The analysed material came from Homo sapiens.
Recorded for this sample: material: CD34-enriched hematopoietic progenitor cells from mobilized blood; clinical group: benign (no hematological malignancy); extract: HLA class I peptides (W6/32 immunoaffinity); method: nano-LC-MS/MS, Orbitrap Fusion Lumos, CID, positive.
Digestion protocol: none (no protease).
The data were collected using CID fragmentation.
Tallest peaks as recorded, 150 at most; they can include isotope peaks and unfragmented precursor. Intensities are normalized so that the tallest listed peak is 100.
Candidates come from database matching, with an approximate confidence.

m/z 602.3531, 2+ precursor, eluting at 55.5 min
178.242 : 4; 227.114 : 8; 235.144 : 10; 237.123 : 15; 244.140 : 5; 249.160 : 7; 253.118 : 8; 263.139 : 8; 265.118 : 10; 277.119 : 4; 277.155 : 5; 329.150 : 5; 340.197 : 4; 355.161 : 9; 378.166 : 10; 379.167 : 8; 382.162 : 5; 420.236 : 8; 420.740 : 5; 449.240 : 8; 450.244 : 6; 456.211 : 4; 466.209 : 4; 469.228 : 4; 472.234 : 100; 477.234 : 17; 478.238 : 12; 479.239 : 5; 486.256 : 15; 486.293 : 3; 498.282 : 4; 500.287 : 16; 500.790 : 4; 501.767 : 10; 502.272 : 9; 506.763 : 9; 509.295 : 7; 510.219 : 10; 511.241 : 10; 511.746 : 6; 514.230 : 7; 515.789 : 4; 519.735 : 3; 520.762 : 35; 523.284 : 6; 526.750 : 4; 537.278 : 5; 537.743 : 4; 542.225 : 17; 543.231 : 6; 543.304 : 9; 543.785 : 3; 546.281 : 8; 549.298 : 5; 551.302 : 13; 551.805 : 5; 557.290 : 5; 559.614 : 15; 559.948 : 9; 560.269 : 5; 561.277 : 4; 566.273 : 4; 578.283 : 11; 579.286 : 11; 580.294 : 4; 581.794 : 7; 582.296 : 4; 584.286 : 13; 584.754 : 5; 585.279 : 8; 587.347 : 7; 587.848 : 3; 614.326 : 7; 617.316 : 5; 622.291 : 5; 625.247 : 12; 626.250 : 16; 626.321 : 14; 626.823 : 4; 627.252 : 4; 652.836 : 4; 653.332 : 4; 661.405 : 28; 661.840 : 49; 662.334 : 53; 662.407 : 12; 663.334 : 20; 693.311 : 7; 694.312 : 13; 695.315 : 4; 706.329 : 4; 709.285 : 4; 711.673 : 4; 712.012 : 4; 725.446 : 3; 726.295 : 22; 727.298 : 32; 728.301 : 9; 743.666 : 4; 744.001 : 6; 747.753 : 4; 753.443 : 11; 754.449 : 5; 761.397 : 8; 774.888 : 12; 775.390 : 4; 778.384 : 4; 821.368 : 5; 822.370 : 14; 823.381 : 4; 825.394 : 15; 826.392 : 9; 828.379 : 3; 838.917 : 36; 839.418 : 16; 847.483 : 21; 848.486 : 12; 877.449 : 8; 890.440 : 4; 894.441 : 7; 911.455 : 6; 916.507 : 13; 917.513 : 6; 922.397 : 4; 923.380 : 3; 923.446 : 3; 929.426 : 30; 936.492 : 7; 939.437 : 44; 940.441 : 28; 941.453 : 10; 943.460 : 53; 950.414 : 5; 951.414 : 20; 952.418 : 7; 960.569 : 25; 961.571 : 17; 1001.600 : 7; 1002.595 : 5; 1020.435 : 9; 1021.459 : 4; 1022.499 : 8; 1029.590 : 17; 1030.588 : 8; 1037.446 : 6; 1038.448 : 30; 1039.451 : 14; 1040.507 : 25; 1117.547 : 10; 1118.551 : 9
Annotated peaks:
b(2)-NH3	227.11
b(2)	244.14
b(3)-NH3	340.20
b(4)	543.30
y(5)	661.41
y(5) isotope	662.41
a(6)	725.45
b(6)	753.44
b(6) isotope	754.45
y(6)	847.48
y(6) isotope	848.49
b(7)	916.51
b(7) isotope	917.51
y(7)	960.57
y(7) isotope	961.57
a(8)	1001.60
a(8) isotope	1002.60
b(8)	1029.59
b(8) isotope	1030.59
Leading candidate: SRIWPLYLR [90%]
Modified residues: none
Formula: C58H90N16O12
Calculated monoisotopic mass: 1202.6924 Da
Error: -0.6 ppm
Intensity explained: 13%
Bond coverage: 6 of 8
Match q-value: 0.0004
Protein: Pre-mRNA-splicing factor SYF1 (XAB2, Q9HCS7)
Order not fixed by the main ion series: S1-R2, P5-L6
Probably mixed in: TYNYPVHYF [z=2] - b(2) 265.12, y(2) 329.15, y(3) 466.21, b(4) 542.23, y(5) 662.33, y(6) 825.39, y(7) 939.44